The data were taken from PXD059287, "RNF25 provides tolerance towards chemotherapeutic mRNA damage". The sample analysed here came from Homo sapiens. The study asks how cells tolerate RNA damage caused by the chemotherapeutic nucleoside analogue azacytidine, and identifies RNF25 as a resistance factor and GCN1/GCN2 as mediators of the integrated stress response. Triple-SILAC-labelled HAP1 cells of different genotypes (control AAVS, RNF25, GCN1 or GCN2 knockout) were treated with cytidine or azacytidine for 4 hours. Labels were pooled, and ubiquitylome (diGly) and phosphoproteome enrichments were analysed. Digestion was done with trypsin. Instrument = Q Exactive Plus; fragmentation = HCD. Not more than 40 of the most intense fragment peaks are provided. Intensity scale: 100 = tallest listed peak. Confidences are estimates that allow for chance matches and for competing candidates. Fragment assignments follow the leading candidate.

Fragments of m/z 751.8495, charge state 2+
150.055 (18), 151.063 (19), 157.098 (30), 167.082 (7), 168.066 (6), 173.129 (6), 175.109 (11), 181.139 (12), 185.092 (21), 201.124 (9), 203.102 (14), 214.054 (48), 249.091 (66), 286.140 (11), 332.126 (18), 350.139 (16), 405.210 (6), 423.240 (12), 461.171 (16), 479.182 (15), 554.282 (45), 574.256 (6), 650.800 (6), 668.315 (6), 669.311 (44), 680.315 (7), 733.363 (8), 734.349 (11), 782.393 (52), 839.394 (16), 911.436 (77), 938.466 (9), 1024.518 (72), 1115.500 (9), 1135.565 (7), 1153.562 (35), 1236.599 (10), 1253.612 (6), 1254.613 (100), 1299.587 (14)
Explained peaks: 181.139 [y1]; 423.240 [y3]; 554.282 [y4]; 669.311 [y5]; 782.393 [y6]; 911.436 [y7]; 1024.518 [y8]; 1153.562 [y9]; 1254.613 [y10]; 249.091 [b2]; 350.139 [b3]; 479.182 [b4]; 1236.599 [y10-H2O]; 185.092 [b2-CH4SO]; 286.140 [b3-CH4SO]; 332.126 [b3-H2O]; 461.171 [b4-H2O]; 574.256 [b5-H2O]
Peptide candidates:
  TM[+15.9949]TELEIDMNQR[+6.0201], probability 99%
Mods: oxidation on M2 and a heavy SILAC label on R12
Formula: C53[13C]6H101N17O24S2
Monoisotopic mass: 1501.6848 Da
Mass error: -0.2 ppm
Cleavages seen: 9 of 11
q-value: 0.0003
Protein: Ubiquitin carboxyl-terminal hydrolase 5 (USP5, P45974)
Position in protein: 292-303
Precursor neutral mass: 1501.684 Da